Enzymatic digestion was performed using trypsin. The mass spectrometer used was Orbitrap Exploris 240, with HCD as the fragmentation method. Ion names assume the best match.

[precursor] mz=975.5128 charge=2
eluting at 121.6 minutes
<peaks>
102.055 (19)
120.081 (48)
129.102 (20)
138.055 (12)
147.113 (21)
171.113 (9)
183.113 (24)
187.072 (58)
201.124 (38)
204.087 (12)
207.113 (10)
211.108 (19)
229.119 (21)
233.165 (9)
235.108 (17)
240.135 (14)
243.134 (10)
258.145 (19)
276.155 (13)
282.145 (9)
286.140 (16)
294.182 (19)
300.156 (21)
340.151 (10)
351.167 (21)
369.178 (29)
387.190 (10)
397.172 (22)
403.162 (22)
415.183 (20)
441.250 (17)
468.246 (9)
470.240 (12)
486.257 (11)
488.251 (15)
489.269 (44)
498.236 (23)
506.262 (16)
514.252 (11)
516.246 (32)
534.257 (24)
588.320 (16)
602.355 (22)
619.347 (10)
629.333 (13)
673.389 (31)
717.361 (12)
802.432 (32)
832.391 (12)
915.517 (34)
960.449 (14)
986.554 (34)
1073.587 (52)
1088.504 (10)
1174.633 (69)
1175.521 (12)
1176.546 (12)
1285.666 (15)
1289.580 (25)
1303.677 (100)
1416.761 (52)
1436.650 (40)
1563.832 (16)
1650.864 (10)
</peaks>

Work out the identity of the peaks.
147.113 → y1 +K
276.155 → y2 +E
489.269 → y4 +NV
602.355 → y5 +L
673.389 → y6 +A
802.432 → y7 +E
915.517 → y8 +L
986.554 → y9 +A
1073.587 → y10 +S
1174.633 → y11 +T
1303.677 → y12 +E
1416.761 → y13 +I
1563.832 → y14 +F
1650.864 → y15 +S
187.072 → b2 +EG
300.156 → b3 +L
387.190 → b4 +S
534.257 → b5 +F
129.102 → y1-H2O
258.145 → y2-H2O
1285.666 → y12-H2O
282.145 → b3-H2O
369.178 → b4-H2O
516.246 → b5-H2O
629.333 → b6-H2O
102.055 → a1
506.262 → a5
171.113 → int. GL
183.113 → int. LS-H2O
201.124 → int. LS
207.113 → int. SF-CO
211.108 → int. VE-H2O
229.119 → int. VE
235.108 → int. SF
243.134 → int. IE
120.081 → imm F

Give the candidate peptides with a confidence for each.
{"EGLSFIETSALEALNVEK": "fairly confident, 95%"}

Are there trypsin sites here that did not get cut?
No missed sites.